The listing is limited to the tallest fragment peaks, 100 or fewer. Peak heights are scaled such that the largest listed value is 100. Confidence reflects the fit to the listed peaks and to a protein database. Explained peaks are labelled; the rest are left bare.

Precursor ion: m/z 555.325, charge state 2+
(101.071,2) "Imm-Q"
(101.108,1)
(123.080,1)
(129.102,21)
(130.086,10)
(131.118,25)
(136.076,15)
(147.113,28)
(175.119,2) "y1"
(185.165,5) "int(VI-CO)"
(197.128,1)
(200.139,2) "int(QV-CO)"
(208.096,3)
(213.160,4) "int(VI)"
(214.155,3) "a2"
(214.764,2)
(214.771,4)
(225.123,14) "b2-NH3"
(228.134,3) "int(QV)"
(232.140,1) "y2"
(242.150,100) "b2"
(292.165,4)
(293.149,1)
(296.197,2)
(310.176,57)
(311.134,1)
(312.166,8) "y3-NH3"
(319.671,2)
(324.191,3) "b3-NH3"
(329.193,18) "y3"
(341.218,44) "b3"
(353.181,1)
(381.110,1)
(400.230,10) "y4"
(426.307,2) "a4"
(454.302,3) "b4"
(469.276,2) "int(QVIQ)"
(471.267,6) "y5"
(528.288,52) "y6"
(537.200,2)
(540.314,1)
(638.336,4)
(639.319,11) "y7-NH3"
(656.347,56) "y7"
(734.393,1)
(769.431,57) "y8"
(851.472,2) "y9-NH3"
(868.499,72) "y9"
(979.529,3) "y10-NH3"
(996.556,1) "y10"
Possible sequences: {"LQVIQGAAPGR": "99%"}
Formula: C48H84N16O14; Matched intensity: 72%; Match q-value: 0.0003; Protein: Phycobilisome 32.1 kDa linker polypeptide, phycocyanin-associated, rod 2 (cpcC2, P73204); Location: 225-235; Measured neutral mass: 1108.635 Da

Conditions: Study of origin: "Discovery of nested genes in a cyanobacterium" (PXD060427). The sample is from Synechocystis sp. PCC 6803. Conditions of this sample: strain: PCC 6803 wild type; material: cells; genotype: wild type carrying rhamnose-inducible FLAG-tagged protein plasmid; medium: CD medium, high-density cultivation; time: 24 h after rhamnose induction; extract: anti-FLAG co-immunoprecipitation eluate. Protease used: trypsin. For these measurements the instrument was Q Exactive HF. These are deconvoluted peaks, so an ion of higher charge, the precursor included, can appear at its 1+ m/z.